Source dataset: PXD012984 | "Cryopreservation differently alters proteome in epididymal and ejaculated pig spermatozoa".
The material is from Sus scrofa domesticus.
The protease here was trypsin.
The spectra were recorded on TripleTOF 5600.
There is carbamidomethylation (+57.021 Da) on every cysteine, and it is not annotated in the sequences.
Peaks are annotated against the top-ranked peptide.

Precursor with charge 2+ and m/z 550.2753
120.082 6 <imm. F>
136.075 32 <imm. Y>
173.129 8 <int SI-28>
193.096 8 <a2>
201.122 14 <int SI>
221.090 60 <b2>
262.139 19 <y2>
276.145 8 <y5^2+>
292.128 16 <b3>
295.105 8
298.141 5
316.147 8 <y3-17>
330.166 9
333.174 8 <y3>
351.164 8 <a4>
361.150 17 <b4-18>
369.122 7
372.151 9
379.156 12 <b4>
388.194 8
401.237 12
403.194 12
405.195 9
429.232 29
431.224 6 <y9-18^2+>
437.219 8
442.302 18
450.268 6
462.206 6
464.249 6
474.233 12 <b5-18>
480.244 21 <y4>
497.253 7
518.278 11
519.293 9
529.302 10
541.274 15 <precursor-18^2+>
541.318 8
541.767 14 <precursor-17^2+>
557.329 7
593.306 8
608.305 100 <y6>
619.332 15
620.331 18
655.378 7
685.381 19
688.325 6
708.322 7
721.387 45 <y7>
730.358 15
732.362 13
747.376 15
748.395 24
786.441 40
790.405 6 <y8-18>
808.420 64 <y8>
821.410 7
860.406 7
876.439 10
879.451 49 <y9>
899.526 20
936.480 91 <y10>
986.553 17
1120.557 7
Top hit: YGASIGAFADK, probability 99%
Modifications: none; Error: +1.3 ppm; Intensity explained: 59%; Bonds covered: 9 of 10; Neutral mass: 1098.536 Da